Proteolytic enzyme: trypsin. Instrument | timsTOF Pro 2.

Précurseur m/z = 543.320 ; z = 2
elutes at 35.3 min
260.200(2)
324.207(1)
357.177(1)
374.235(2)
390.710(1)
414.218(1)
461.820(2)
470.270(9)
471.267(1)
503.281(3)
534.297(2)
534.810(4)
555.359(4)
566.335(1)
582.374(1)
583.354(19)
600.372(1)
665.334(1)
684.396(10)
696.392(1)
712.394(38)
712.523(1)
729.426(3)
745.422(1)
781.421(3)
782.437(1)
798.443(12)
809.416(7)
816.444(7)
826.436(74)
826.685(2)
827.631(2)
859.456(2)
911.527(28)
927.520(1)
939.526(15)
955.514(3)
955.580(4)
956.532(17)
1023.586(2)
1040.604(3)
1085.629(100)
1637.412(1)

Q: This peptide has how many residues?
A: Residues: 9.

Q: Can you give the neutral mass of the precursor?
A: 1084.625 Da; that is (m/z − 1.00728) times 2.

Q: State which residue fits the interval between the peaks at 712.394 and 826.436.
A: Subtraction gives 114.042, which matches the residue mass of asparagine (N) (114.043).

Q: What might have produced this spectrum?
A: LRAEIENIK, 99%

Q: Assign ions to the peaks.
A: y2 260.20 | y3 374.24 | y4 503.28 | y6 745.42 | y7 816.44 | b4 470.27 | b5 583.35 | b6 712.39 | b7 826.44 | b8 939.53 | y7-H2O 798.44 | y8-NH3 955.51 | b3-NH3 324.21 | b5-NH3 566.34 | b7-NH3 809.42 | a5 555.36 | a8 911.53 | prec-NH3^2 534.81 | prec 1085.63 | IEN internal 357.18

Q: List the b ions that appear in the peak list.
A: b4, b5, b6, b7 and b8.

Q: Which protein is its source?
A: Keratin, type II cytoskeletal 4 (KRT4, P19013), residues 365 to 373.

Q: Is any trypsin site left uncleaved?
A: The chain stayed uncut after R2, which makes 1.